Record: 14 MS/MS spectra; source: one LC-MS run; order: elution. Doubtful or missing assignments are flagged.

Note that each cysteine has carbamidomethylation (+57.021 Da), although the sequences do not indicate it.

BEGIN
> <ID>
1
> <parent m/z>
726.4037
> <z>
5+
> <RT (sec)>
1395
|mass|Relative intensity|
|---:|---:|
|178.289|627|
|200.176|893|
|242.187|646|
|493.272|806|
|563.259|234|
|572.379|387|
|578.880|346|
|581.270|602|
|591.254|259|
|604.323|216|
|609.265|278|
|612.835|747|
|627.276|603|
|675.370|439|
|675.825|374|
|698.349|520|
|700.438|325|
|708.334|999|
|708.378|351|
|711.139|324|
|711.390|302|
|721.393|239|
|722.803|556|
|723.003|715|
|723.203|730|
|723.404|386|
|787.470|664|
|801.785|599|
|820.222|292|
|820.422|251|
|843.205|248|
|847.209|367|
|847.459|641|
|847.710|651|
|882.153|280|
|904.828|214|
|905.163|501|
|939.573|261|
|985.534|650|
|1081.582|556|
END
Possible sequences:
1. LKPLELTQTHWVTLHNIHQLPPDQSQIQLAK via the M+1 peak, probability 0.45
2. LKPLELTQTHWVTLHN(+0.98)IHQLPPDQSQIQLAK, probability 0.05
Fragment ions (best match):
y5: 572.379
y6: 700.438
y7: 787.470
y11++: 612.835
b2: 242.187
b20+++: 801.785
b23+++: 904.828
y11-NH3++: 604.323
p-NH3^5: 722.803
p-NH3^5 isotope: 723.003
p-NH3^5 2nd isotope: 723.203
p-NH3^5 3rd isotope: 723.404
b23+++ isotope: 905.163

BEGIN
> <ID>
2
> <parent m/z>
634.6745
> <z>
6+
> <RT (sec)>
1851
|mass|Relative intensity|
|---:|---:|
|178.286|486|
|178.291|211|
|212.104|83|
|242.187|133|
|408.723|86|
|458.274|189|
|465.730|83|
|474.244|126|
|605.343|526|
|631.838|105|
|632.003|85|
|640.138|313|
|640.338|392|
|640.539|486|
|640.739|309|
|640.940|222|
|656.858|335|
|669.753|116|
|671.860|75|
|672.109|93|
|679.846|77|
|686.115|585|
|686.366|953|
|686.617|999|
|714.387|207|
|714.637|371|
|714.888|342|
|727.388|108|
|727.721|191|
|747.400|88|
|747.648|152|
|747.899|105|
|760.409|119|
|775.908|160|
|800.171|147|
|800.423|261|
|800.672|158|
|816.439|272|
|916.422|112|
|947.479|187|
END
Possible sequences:
1. RSTIFPNMIGLTIAVHNGRQHVPVFVTDEMVGHK via the M+2 peak, probability 0.55
2. RSTIFPNMIGLTIAVHN(+0.98)GRQHVPVFVTDEMVGHK via the M+1 peak, probability 0.05
Fragment ions (best match):
y8: 916.422
y12++: 679.846
b4: 458.274
b5: 605.343
b7: 816.439
b7++: 408.723
b8: 947.479
b8++: 474.244
b8-NH3++: 465.730
b13-NH3++: 714.387
b13-NH3++ isotope: 714.888

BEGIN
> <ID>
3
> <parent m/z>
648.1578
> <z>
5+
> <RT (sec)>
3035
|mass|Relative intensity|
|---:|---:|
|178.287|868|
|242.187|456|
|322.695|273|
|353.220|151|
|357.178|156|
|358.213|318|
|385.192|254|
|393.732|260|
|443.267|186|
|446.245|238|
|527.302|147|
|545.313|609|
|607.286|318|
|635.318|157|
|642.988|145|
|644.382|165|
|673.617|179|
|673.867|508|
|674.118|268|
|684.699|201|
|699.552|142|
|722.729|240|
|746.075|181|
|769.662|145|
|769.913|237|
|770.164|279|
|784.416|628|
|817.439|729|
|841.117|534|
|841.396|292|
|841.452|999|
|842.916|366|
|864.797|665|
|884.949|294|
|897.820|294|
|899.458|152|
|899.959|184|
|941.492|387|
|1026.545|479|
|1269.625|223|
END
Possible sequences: unknown

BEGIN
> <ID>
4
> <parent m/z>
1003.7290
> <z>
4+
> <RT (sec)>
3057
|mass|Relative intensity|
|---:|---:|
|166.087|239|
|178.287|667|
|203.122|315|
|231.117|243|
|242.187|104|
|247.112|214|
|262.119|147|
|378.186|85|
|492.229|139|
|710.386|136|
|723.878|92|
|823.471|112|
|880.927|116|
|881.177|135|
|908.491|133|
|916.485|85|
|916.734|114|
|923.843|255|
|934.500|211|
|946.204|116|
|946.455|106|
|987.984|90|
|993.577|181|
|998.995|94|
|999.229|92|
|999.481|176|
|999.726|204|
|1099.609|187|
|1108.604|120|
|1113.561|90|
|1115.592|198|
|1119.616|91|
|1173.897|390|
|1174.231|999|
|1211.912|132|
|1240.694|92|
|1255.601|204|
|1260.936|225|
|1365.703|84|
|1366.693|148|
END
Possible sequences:
1. VMFNPGDTITSHDGWQM(+15.99)QVEEVKEEN(+0.98)GLLTYIGTR, probability 0.80
2. VMFNP(+15.99)GDTITSHDGWQMQVEEVKEEN(+0.98)GLLTYIGTR, probability 0.05
Fragment ions (best match):
y6: 710.386
y7: 823.471
y9: 993.577
y10: 1108.604
y12: 1366.693
y19++: 1113.561
y31+++: 1174.231
y33++++: 946.204
b2: 231.117
b3: 378.186
b4: 492.229
a2: 203.122
p-H2O++++: 999.229
p-NH3++++: 999.481
y33++++ isotope: 946.455
p-NH3++++ isotope: 999.726

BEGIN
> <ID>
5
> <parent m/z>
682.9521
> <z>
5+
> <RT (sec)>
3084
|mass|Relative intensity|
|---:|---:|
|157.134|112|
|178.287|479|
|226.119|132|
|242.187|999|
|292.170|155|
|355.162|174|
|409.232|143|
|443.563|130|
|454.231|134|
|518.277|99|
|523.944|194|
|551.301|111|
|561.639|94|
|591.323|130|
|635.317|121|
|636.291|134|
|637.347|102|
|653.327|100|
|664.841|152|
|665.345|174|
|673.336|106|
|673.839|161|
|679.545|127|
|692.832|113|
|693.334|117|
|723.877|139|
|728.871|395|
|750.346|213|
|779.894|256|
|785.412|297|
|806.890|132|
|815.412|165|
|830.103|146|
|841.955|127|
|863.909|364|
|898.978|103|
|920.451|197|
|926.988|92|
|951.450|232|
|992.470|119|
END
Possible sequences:
1. KSLIAGHMTEIM(+15.99)QLLNLDLADDSLMETPHR via the M+2 peak, probability 0.85
2. KSLIAGHM(+15.99)TEIMQLLNLDLADDSLMETPHR via the M+2 peak, probability 0.05
Fragment ions (best match):
y3: 409.232
y11++: 636.291
y12++: 692.832
y13++: 750.346
y14++: 806.890
y15++: 863.909
y16++: 920.451
b11++: 591.323
b12++: 664.841
b12+++: 443.563
b13++: 728.871
b14++: 785.412
b14+++: 523.944
b15++: 841.955
b15+++: 561.639
b16++: 898.978
b17+++: 637.347
b12++ isotope: 665.345
y12++ isotope: 693.334

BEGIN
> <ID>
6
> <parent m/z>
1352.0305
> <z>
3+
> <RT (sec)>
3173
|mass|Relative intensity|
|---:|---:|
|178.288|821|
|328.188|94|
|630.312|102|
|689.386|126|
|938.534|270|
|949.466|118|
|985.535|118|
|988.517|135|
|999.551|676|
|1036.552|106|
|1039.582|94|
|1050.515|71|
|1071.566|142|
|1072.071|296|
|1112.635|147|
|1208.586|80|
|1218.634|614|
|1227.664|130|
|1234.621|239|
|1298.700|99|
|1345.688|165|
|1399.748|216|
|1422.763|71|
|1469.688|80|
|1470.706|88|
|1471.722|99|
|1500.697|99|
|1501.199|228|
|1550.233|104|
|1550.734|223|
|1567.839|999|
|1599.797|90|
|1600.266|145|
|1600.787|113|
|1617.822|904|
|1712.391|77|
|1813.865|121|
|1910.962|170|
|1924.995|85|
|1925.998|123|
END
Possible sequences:
1. LPSALDN(+0.98)RPLKFEEFEALAPQTIYVSATPGNYELEK via the M+2 peak, probability 0.30
2. LPSALDNRPLKFEEFEALAPQ(+0.98)TIYVSATPGNYELEK via the M+2 peak, probability 0.30
Fragment ions (best match):
y8: 949.466
y9: 1050.515
y11: 1208.586
y13: 1470.706
b18++: 1036.552
b19++: 1072.071
b25++: 1422.763
p-NH3+++: 1345.688
y13 isotope: 1471.722

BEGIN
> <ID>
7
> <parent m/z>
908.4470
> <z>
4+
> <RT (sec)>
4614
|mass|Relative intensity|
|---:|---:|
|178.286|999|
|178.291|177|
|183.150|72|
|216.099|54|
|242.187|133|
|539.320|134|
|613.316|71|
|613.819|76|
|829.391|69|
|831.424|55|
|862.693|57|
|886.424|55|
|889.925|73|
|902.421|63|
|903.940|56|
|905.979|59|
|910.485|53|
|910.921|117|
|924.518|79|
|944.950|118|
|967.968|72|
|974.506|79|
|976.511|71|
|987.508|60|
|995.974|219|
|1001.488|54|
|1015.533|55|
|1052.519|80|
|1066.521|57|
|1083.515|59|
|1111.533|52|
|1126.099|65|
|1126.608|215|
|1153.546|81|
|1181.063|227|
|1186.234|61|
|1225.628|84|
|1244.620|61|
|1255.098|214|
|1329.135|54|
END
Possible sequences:
1. SLGIHVFDLNEVDSLGIYVDGADEINGHMQMIK via the M+1 peak, probability 0.55
Fragment ions:
y15++: 829.391
y16++: 910.921
y18++: 995.974
y19++: 1052.519
y21++: 1153.546
b11: 1225.628
b11++: 613.316
y2-H2O: 242.187
p-NH3++++: 903.940
b11++ isotope: 613.819

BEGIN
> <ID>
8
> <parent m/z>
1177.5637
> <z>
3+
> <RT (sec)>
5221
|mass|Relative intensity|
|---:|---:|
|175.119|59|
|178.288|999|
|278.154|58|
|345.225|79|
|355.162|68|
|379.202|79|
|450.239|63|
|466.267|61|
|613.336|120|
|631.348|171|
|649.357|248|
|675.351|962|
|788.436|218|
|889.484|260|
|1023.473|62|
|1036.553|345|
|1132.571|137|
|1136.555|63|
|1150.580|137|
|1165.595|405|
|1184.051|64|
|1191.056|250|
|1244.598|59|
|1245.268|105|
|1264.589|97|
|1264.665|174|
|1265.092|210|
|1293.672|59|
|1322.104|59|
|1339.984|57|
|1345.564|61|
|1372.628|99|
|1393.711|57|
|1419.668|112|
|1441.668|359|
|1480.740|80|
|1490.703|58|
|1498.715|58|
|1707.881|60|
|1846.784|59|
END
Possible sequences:
1. FSLSTLPAADFPNLDDW(+31.99)QSEVEFTLPQATMK, probability 0.80
Fragment ions:
y2: 278.154
y3: 379.202
y4: 450.239
y6: 675.351
y7: 788.436
y8: 889.484
y9: 1036.553
y10: 1165.595
y11: 1264.665
y12: 1393.711
y13: 1480.740
y20++: 1191.056
y21++: 1264.589
y22++: 1322.104
y25++: 1441.668
b6: 649.357
b11: 1150.580
b6-H2O: 631.348
b11-H2O: 1132.571
internal-PAAD: 355.162
y21++ isotope: 1265.092

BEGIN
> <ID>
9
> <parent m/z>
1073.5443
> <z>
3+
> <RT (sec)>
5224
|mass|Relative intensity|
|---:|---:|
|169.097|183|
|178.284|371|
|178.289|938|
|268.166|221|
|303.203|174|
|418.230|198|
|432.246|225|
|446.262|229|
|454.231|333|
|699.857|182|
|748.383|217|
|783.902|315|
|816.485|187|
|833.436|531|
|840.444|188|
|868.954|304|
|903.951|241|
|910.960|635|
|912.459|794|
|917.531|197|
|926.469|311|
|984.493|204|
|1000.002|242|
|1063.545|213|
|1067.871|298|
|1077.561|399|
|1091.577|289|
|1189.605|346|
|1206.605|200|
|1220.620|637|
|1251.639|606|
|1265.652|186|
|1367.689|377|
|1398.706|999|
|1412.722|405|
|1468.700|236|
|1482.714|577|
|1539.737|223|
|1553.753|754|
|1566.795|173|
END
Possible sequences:
1. LDGASLHFAPLEFPAVADFE(+14.02)CTTALVE(+14.02)AAK, probability 0.25
2. LDGASLHFAPLEFPAVADFE(+14.02)CTTALVEAAK(+14.02), probability 0.10
Fragment ions (best match):
y4: 432.246
y8: 816.485
y9: 917.531
y10: 1077.561
y11: 1220.620
y12: 1367.689
y13: 1482.714
y14: 1553.753
y17++: 910.960
y18++: 984.493
y22++: 1189.605
b9: 912.459
b12: 1251.639
b13: 1398.706
b13++: 699.857
b14++: 748.383
b15: 1566.795
b15++: 783.902
b16++: 833.436
b17++: 868.954
b18++: 926.469
b19++: 1000.002
p-NH3+++: 1067.871
internal-AP: 169.097
internal-PAV: 268.166
internal-PAVAD: 454.231

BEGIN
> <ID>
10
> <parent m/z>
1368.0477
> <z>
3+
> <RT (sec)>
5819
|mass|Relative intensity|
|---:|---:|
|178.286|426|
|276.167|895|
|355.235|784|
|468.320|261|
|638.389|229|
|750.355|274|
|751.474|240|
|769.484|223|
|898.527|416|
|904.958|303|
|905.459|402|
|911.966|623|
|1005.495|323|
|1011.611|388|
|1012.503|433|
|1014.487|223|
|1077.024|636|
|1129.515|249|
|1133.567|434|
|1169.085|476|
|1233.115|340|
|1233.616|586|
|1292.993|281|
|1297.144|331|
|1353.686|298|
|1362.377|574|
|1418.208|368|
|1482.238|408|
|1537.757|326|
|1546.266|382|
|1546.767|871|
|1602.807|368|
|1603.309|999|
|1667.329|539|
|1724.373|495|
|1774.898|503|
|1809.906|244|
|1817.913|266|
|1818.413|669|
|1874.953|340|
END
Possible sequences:
1. LLQLSTLELQQELQQALESNPLLEQIDTHEE(+14.02)IDTR, probability 0.35
2. LLQLSTLELQQELQQALESNPLLEQIDTHE(+14.02)EIDTR, probability 0.35
3. LLQLSTLELQQELQQALESNPLLEQIDTHEEID(+14.02)TR, probability 0.15
Fragment ions (best match):
y2: 276.167
y8: 1014.487
y9: 1129.515
y12++: 750.355
y15++: 911.966
y17++: 1012.503
y18++: 1077.024
y19++: 1133.567
y20++: 1169.085
y21++: 1233.115
y22++: 1297.144
y23++: 1353.686
y24++: 1418.208
y25++: 1482.238
y26++: 1546.266
y27++: 1602.807
y28++: 1667.329
y31++: 1817.913
b3: 355.235
b4: 468.320
b7: 769.484
b8: 898.527
b9: 1011.611
y26-NH3++: 1537.757
b6-H2O: 638.389
b7-H2O: 751.474
p-NH3+++: 1362.377
y21++ isotope: 1233.616
y26++ isotope: 1546.767
y27++ isotope: 1603.309
y31++ isotope: 1818.413

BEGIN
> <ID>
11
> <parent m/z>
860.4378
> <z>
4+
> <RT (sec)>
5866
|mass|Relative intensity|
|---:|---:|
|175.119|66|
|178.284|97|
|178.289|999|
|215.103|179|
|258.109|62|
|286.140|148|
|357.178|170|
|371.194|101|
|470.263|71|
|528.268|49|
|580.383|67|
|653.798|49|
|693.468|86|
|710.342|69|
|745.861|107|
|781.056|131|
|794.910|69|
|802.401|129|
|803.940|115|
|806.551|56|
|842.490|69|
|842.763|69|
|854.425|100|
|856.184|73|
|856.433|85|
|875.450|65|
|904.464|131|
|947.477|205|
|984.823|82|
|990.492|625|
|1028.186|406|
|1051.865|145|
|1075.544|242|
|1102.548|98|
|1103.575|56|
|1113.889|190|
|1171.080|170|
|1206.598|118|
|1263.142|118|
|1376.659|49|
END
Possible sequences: not identified

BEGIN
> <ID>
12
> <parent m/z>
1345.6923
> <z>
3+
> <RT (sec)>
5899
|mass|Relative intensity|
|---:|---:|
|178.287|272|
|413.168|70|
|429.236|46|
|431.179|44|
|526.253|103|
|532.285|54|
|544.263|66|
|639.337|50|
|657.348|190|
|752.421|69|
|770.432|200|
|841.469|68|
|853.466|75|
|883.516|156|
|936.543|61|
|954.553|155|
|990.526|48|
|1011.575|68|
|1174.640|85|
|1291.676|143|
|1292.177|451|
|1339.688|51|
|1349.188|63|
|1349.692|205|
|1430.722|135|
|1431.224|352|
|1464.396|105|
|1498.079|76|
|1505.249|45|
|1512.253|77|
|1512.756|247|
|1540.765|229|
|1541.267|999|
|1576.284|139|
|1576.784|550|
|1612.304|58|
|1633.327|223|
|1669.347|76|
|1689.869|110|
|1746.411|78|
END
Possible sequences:
1. DIDSILLLAGYYDPVVAQAWLEN(+0.98)WQGLHHAIATGQR, probability 0.40
2. DIDSILLLAGYYDPVVAQ(+0.98)AWLENWQGLHHAIATGQR, probability 0.20
3. DIDSILLLAGYYDPVVAQAWLENWQ(+0.98)GLHHAIATGQR, probability 0.20
Fragment ions (best match):
y5: 532.285
y8: 853.466
y9: 990.526
y23++: 1292.177
y24++: 1349.692
y25++: 1431.224
y26++: 1512.756
y27++: 1541.267
y28++: 1576.784
y29++: 1633.327
y30++: 1689.869
y31++: 1746.411
b4: 431.179
b5: 544.263
b6: 657.348
b7: 770.432
b8: 883.516
b9: 954.553
b10: 1011.575
b11: 1174.640
b4-H2O: 413.168
b5-H2O: 526.253
b6-H2O: 639.337
b7-H2O: 752.421
b9-H2O: 936.543
p-H2O+++: 1339.688
internal-IDSI: 429.236

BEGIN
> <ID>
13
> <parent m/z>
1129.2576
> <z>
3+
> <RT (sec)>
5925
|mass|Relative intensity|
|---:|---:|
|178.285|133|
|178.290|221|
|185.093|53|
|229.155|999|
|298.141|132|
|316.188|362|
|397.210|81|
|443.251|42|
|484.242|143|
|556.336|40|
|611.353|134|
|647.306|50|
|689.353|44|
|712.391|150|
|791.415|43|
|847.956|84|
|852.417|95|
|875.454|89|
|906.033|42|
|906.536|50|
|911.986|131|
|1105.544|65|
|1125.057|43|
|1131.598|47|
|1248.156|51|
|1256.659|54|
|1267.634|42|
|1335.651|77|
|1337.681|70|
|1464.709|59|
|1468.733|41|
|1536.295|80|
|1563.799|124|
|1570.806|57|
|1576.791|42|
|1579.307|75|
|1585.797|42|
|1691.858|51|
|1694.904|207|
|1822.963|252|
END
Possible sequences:
1. IVTEIFEEVAEAHLIQPTFITEYPAEVSPL, probability 0.90
Fragment ions:
y2: 229.155
y3: 316.188
y7: 712.391
y8: 875.454
y10: 1105.544
y14: 1563.799
y15: 1691.858
b4: 443.251
b5: 556.336
b10: 1131.598
b13: 1468.733
b14++: 791.415
b15: 1694.904
b15++: 847.956
b16: 1822.963
b16++: 911.986
b23++: 1337.681
b28++: 1579.307
b28-NH3++: 1570.806
internal-SP: 185.093
internal-PAE: 298.141
internal-PAEV: 397.210
internal-PAEVS: 484.242
internal-PTFITE: 689.353

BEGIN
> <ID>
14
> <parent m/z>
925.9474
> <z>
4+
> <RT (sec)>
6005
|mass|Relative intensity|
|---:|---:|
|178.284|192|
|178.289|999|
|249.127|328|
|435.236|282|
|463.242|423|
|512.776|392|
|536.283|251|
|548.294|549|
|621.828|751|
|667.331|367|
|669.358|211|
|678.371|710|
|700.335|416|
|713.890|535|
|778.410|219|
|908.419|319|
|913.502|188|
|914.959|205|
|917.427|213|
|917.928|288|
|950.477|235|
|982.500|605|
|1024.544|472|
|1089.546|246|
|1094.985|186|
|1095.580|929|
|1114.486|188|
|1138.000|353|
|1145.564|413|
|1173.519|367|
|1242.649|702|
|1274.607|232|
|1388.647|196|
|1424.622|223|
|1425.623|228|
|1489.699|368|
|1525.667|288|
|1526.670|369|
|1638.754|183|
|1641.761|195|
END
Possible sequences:
1. LGGAQEIANAVAFLASDEAAYITGETLHVN(+0.98)GGM(+15.99)YMV, probability 0.70
2. LGGAQEIANAVAFLASDEAAYITGETLHVN(+0.98)GGMYM(+15.99)V, probability 0.05
Fragment ions (best match):
y2: 249.127
y13: 1424.622
y14: 1525.667
y15: 1638.754
y21++: 1138.000
y22++: 1173.519
y26++: 1388.647
b7: 669.358
b11: 1024.544
b12: 1095.580
b13: 1242.649
y13 isotope: 1425.623
y14 isotope: 1526.670

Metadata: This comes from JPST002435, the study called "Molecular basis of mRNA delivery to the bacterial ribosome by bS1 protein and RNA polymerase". The sample originates from Escherichia coli. Experimental condition: fraction: peptide SEC fraction 5. Proteolysis was carried out with trypsin. Acquisition: HCD on Orbitrap Fusion Lumos.